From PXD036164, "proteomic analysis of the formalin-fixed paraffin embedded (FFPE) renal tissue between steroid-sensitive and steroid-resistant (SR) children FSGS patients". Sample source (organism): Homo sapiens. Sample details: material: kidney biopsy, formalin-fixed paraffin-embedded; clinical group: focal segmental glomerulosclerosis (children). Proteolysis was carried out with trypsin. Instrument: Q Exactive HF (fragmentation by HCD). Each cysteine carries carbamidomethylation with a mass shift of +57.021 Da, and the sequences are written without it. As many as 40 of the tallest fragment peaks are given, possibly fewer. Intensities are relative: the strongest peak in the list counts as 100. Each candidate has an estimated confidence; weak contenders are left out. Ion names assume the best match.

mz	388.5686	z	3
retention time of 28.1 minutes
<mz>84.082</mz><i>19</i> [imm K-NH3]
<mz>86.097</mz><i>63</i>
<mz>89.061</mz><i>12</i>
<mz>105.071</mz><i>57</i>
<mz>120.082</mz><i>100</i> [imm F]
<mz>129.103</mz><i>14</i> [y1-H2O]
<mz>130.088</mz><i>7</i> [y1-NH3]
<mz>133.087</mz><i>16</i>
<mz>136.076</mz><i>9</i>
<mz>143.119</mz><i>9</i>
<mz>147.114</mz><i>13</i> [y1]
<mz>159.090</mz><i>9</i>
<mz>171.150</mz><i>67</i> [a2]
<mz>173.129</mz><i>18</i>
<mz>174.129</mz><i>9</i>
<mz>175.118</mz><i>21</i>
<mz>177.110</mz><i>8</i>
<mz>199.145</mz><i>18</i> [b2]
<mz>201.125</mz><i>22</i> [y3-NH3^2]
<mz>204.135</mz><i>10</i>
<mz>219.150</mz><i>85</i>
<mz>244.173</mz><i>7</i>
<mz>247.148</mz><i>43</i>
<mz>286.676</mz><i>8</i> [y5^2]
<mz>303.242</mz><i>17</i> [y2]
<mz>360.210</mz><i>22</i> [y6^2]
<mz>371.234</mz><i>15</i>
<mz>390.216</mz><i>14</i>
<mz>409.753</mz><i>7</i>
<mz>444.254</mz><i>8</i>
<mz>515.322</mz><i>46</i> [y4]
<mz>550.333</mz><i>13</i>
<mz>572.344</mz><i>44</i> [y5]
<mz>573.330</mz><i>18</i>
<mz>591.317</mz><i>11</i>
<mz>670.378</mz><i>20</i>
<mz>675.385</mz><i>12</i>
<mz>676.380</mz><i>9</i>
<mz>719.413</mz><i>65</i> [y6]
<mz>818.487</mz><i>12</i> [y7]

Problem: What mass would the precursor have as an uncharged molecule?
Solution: The neutral mass is 1162.684 Da, from (m/z − 1.00728) × 3.

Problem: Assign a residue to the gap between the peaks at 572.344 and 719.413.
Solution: They sit 147.069 apart, and that matches phenylalanine (F) (residue mass 147.068).

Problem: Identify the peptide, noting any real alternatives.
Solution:
- VVFVFGPDK(+28.03)K 90%

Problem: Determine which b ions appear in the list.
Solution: b2.